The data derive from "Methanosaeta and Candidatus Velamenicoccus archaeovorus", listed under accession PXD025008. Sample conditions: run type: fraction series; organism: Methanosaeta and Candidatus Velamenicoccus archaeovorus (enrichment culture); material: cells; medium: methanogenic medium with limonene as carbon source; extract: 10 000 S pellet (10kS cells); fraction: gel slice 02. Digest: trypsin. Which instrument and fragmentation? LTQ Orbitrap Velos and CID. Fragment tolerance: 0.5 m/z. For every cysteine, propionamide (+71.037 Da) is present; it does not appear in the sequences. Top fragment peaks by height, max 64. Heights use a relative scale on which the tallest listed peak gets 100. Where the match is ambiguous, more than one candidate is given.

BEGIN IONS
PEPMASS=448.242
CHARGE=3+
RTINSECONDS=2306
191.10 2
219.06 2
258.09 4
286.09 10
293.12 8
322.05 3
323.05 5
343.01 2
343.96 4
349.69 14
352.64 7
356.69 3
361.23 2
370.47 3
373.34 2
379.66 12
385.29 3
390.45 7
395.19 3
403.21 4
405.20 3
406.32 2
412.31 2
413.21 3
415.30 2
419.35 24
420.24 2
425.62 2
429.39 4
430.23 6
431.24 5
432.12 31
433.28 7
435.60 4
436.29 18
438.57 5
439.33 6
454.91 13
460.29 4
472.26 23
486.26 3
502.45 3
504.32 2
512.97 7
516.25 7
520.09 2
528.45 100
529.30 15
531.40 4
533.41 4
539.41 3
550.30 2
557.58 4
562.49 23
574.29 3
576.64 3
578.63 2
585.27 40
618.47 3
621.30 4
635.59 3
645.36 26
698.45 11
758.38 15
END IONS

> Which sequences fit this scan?
* RLDMELINNPK [98%]

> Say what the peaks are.
528.45,y(9)-H2O²⁺
585.27,y(5)
645.36,b(5)
472.26,y(4)
436.29,b(7)²⁺
758.38,b(6)
349.69,y(6)²⁺
379.66,b(6)²⁺
698.45,y(6)
293.12,y(5)²⁺
516.25,b(4)
385.29,b(3)
550.30,b(9)²⁺

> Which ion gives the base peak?
The peak at m/z 528.45 is y(9)-H2O²⁺: the last 9 residues (DMELINNPK), charge 2+ after loss of water.